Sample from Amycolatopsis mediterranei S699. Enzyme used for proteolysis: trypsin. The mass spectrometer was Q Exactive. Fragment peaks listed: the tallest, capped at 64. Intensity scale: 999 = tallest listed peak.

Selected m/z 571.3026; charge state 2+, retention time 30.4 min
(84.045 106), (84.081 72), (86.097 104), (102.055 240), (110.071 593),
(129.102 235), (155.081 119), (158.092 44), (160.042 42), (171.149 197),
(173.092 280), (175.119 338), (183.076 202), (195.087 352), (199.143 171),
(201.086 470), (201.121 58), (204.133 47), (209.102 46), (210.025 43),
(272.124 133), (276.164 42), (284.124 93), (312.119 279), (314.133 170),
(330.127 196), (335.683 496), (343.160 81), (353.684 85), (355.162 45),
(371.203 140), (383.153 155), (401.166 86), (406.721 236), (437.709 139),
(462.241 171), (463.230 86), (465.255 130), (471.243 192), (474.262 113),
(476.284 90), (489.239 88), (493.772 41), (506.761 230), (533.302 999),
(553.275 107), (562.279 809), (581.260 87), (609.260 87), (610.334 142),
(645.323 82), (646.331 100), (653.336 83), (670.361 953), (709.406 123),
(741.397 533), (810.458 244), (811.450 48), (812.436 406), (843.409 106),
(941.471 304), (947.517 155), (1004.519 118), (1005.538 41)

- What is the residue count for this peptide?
  Its length is 10 residues.

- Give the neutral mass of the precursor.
  Neutral mass = 2 × (m/z − 1.00728) = 1140.591 Da.

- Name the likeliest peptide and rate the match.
  HGHTVALHNR, 0.99

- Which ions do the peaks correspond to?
  86.097: immonium L/I, 110.071: immonium H, 158.092: y1-NH3, 175.119: y1, 195.087: b2, 314.133: b3-H2O, 465.255: y8-H2O++, 474.262: y8++, 493.772: y9-H2O++, 610.334: y5, 709.406: y6, 810.458: y7, 947.517: y8

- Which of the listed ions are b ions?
  b2.